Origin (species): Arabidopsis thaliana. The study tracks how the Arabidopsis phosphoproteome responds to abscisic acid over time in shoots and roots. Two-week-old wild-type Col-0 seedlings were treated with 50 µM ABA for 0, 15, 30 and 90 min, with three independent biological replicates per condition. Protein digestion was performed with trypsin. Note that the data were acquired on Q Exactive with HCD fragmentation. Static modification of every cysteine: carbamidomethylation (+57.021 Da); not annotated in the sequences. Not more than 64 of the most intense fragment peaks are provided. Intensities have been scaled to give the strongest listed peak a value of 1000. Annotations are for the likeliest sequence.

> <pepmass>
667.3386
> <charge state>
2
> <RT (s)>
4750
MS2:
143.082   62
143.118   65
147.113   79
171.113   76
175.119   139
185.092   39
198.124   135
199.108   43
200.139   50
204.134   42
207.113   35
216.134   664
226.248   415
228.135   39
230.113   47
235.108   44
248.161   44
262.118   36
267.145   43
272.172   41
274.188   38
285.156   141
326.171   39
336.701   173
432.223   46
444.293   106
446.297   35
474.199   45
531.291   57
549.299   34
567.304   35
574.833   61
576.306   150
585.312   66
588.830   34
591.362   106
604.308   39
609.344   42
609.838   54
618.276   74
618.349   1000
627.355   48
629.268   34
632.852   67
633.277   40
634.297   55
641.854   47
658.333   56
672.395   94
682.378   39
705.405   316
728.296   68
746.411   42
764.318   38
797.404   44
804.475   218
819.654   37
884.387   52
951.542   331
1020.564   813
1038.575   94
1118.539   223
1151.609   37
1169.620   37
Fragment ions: y1 +R (175.119); y2 +V (274.188); y4 +GL (444.293); y5 +F (591.362); y6 +N (705.405); y7 +V (804.475); y8 +F (951.542); y9 +S(ph) (1118.539); b2 +SK (216.134); b5 +S(ph)FV (629.268); y9-H3PO4 (1020.564); y10-H3PO4++ (574.833); b2-H2O (198.124); b2-NH3 (199.108); b3-H3PO4 (285.156); b4-H3PO4 (432.223); b5-H3PO4 (531.291); p-H3PO4++ (618.349); p-H2O++ (658.333); int. GL-CO (143.118); int. GL (171.113); int. NF (262.118)
Ranked matches:
1) SKS(ph)FVNFGLVR (confidence 0.99)
Calculated monoisotopic mass: 1332.6591 Da | Precursor error: +2.6 ppm | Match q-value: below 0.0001